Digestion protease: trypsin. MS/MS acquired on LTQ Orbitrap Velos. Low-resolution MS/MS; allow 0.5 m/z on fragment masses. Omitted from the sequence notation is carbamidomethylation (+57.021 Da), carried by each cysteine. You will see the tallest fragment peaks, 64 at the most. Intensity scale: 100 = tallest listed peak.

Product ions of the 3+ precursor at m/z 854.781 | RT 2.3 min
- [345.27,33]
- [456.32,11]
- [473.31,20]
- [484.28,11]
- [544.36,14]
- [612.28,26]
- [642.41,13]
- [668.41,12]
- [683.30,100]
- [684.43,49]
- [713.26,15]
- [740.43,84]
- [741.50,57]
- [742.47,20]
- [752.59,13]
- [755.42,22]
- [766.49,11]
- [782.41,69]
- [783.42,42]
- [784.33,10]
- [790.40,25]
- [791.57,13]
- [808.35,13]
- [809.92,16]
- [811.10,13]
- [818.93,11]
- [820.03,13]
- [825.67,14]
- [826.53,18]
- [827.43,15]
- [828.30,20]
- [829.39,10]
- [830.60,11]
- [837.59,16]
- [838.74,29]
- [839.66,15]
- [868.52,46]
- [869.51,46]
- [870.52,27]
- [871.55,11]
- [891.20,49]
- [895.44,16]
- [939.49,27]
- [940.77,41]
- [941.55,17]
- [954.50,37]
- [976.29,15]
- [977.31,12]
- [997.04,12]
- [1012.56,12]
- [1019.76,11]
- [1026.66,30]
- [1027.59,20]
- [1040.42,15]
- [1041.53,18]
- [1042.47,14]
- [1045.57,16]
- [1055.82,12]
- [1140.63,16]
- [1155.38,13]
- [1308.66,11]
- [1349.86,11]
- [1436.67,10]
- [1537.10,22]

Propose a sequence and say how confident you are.
(-17.03)-QWWQAVSGALAELLSAQPVAQPTK
Confidence: 99%

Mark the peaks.
683.30 -> b5, 740.43 -> y7, 782.41 -> b6, 891.20 -> y18 2+, 684.43 -> b5 iso1, 869.51 -> b7, 868.52 -> y8, 783.42 -> b6 iso1, 940.77 -> y19 2+, 345.27 -> y3, 1026.66 -> y10, 939.49 -> y9, 870.52 -> b7 iso1, 612.28 -> b4, 1027.59 -> y10 iso1, 473.31 -> y4, 1045.57 -> b20 2+, 1040.42 -> y21 2+, 976.29 -> y20 2+, 544.36 -> y5, 456.32 -> y4-NH3 or a3, 484.28 -> b3, 818.93 -> y16 2+